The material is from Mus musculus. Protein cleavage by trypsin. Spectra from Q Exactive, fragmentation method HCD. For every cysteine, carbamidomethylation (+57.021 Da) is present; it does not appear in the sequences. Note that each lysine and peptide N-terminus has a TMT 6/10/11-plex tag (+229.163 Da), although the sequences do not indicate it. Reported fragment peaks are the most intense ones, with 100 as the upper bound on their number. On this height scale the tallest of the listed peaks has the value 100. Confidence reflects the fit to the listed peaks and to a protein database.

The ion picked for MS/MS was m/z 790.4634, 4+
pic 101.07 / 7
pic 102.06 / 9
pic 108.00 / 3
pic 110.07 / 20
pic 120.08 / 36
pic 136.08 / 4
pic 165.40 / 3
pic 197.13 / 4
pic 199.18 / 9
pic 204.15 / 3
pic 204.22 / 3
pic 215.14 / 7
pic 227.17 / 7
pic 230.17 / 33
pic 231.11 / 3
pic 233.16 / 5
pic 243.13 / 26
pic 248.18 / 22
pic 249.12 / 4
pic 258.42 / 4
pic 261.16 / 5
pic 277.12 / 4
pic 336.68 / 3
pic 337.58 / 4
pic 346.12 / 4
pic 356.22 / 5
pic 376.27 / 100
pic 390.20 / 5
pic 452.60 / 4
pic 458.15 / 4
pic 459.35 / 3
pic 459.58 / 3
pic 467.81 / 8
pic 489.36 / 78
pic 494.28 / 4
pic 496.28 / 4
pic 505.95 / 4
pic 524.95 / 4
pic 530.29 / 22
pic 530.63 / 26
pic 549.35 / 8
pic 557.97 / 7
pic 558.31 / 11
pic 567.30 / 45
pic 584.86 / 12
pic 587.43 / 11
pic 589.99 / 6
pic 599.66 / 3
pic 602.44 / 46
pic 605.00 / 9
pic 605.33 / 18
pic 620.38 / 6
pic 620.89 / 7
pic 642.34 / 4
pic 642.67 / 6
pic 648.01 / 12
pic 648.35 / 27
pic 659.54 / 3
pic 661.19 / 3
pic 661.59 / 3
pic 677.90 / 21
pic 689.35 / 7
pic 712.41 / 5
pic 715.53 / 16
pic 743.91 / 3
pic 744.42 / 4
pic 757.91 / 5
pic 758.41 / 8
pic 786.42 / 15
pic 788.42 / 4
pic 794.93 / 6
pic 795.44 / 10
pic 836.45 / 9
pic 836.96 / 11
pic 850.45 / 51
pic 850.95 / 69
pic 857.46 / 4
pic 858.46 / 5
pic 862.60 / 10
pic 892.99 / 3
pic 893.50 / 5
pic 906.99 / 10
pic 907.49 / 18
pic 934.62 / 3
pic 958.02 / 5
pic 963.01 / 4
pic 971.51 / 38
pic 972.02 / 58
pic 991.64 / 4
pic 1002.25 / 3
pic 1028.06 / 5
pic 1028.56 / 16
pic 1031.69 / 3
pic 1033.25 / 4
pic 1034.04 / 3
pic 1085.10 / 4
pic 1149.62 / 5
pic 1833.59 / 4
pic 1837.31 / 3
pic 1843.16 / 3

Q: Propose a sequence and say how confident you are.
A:
1. KPLHYAADCGQLEILEFLLLK | secure

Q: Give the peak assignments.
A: y1 376.27 | y2 489.36 | y3 602.44 | y4 715.53 | y5 862.60 | y6 991.64 | b1 587.43 | b4 934.62 | b4++ 467.81 | b5++ 549.35 | b6++ 584.86 | b7++ 620.38 | b8++ 677.90 | b9++ 757.91 | b10++ 786.42 | b11++ 850.45 | b11+++ 567.30 | b12++ 906.99 | b12+++ 605.00 | b13++ 971.51 | b13+++ 648.01 | b14++ 1028.06 | b13-NH3++ 963.01 | internal IL-CO 199.18 | internal LE-CO 215.14 | internal IL 227.17 | internal FL-CO 233.16 | internal LE 243.13 | internal EF-CO 249.12 | internal FL 261.16 | internal EF 277.12 | internal CGQ 346.12 | internal LEI 356.22 | internal LEF 390.20 | Q immonium 101.07 | E immonium 102.06 | H immonium 110.07 | F immonium 120.08 | Y immonium 136.08 | cleaved tag 230.17 | b12+++ isotope 605.33 | b7++ isotope 620.89 | b13+++ isotope 648.35 | b9++ isotope 758.41 | b11++ isotope 850.95 | b12++ isotope 907.49 | b13++ isotope 972.02

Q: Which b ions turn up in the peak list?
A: b1, b4, b5, b6, b7, b8, b9, b10, b11, b12, b13 and b14.

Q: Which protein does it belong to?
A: Myotrophin (Mtpn, P62774), residues 37 to 57.

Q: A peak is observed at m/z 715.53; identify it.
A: Ion y4 is the peak at m/z 715.53: the last 4 residues (LLLK), charge 1+.